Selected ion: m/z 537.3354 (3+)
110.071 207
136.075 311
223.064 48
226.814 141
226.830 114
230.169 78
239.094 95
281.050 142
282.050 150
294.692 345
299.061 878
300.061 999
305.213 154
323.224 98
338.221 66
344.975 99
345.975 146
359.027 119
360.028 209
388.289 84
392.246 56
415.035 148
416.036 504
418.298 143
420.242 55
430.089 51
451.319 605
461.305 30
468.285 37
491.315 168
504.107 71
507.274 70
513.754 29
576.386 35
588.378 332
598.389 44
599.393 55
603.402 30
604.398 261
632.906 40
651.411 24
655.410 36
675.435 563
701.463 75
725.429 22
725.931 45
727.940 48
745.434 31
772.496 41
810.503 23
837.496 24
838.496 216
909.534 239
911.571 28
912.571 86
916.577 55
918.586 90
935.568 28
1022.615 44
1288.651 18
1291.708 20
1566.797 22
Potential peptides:
1. [TMTpro]-SVLAYAIHK[TMTpro] (very strong, 99%)
Mods: a TMTpro tag on the N-terminus and a TMTpro tag on K9
Formula: C63[13C]14H126N14[15N]4O18
Error: -0.3 ppm
Bonds covered: 8 of 8
Protein's organism: Bdellovibrio bacteriovorus
Stretches of unproven order: none
Identified fragments:
mz,ion
451.319,y1
675.435,b4
294.692,y2^2
588.378,y2
136.075,immonium Y
604.398,b3
909.534,b6
838.496,b5
110.071,immonium H
491.315,b2
305.213,whole tag
701.463,y3
392.246,b1
1022.615,b7
772.496,y4
468.285,y5^2
935.568,y5
810.503,a5

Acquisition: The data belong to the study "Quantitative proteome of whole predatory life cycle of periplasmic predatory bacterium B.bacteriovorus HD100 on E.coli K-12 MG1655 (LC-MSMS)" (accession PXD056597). Derived from Bdellovibrio bacteriovorus HD100. Experimental condition: strain: HD100 and K-12 MG1655; material: cell pellet; genotype: wild type; medium: Ca/HEPES buffer. Proteolytic enzyme: trypsin. Data acquired on Orbitrap Fusion Lumos.